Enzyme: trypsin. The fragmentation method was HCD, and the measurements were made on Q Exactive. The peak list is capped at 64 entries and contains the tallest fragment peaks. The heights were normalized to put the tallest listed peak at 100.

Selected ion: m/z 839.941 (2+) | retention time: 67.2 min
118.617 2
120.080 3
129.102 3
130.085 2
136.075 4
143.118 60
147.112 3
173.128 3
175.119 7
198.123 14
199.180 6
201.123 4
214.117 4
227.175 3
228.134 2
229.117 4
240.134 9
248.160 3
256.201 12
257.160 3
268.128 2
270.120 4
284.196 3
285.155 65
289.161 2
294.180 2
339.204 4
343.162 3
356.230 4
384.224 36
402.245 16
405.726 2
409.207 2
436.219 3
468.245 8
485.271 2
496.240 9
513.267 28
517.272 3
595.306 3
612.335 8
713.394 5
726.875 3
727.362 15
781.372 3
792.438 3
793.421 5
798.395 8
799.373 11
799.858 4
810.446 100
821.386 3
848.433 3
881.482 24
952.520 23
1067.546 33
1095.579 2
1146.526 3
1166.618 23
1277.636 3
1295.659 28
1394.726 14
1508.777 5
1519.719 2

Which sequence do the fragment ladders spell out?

For precursor m/z 839.941 and charge 2+: neutral mass 1677.867 Da.

y series read C-terminus first; origin at water plus a proton (19.018):
y1 175.119: +156.101 = R
y2 289.161: +114.042 = N
y3 402.245: +113.084 = L/I
y4 517.272: +115.027 = D
y6 713.394: +196.122 = a gap, perhaps P + V
y7 810.446: +97.052 = P
y8 881.482: +71.036 = A
y9 952.520: +71.038 = A
y10 1067.546: +115.026 = D
y11 1166.618: +99.072 = V
y12 1295.659: +129.041 = E
y13 1394.726: +99.067 = V
y14 1508.777: +114.051 = N
Between the last y ion and the whole peptide (MH+): 170.10 = L/I with the terminal +57.02

b-ion ladder, read starting at the N-terminus, from a single proton (1.007):
b2 285.155: +284.148 = a gap, perhaps Q + R
b3 384.224: +99.069 = V
b4 513.267: +129.043 = E
b5 612.335: +99.068 = V
b6 727.362: +115.027 = D
b7 798.395: +71.033 = A
b? 1277.636: +479.241 = a gap of unknown composition
Gap between the last b ion and the whole peptide (MH+, less water): 383.23 = a gap of unknown composition

What the steps support is [+57.0215]-LNVEVDAAP[196.122]DLNR; they leave the rest open. Mass does not tell L from I, so L stands for either.

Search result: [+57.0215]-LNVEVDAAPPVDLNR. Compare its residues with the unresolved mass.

196.122 = PV (calculated 196.121)
Peptide mass: 1677.869 Da (calculated).

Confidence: 85%
Matched peaks: 810.45 = y(7); 285.16 = b(2); 143.12 = a(1); 384.22 = b(3); 1067.55 = y(10); 513.27 = b(4); 1295.66 = y(12); 881.48 = y(8); 952.52 = y(9); 1166.62 = y(11); 402.25 = y(3); 727.36 = b(6); 1394.73 = y(13); 240.13 = int(AAP); 496.24 = b(4)-NH3; 798.40 = b(7); 612.34 = b(5); 175.12 = y(1); 793.42 = y(7)-NH3; 713.39 = y(6); 1508.78 = y(14); 356.23 = a(3); 214.12 = int(NV); 201.12 = int(VE-CO); 229.12 = int(VE); 343.16 = int(NVE); 781.37 = b(7)-NH3; 517.27 = y(4); 257.16 = a(2); 595.31 = b(5)-NH3; 1277.64 = b(12); 792.44 = y(7)-H2O; 289.16 = y(2); 405.73 = y(7)^2; 268.13 = b(2)-NH3; 485.27 = a(4); 228.13 = int(LN); 409.21 = int(PPVD); 294.18 = int(PPV)